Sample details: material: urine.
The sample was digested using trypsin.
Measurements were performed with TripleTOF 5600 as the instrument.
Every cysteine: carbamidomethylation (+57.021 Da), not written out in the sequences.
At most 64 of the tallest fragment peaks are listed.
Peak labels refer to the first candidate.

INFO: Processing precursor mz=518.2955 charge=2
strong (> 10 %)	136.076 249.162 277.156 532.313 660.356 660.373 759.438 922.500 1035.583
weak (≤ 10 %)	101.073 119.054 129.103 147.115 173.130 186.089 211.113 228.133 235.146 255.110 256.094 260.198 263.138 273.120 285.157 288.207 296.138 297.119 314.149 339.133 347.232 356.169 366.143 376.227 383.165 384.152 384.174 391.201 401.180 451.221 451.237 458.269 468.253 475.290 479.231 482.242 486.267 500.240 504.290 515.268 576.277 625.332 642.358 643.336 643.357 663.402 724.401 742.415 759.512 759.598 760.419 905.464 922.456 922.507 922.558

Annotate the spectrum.
147.115 is y1, 260.198 is y2, 347.232 is y3, 475.290 is y4, 532.313 is y5, 660.373 is y6, 759.438 is y7, 922.500 is y8, 277.156 is b2, 376.227 is b3, 504.290 is b4, 129.103 is y1-H2O, 458.269 is y4-NH3, 642.358 is y6-H2O, 643.336 is y6-NH3, 742.415 is y7-NH3, 905.464 is y8-NH3, 486.267 is b4-H2O, 249.162 is a2, 186.089 is internal QG, 255.110 is internal GQS-H2O, 273.120 is internal GQS, 285.157 is internal VQG, 314.149 is internal QGQ, 391.201 is internal YVQ, 401.180 is internal QGQS, 101.073 is immonium Q, 136.076 is immonium Y

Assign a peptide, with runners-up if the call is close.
{"IYVQGQSLK": "almost certain"}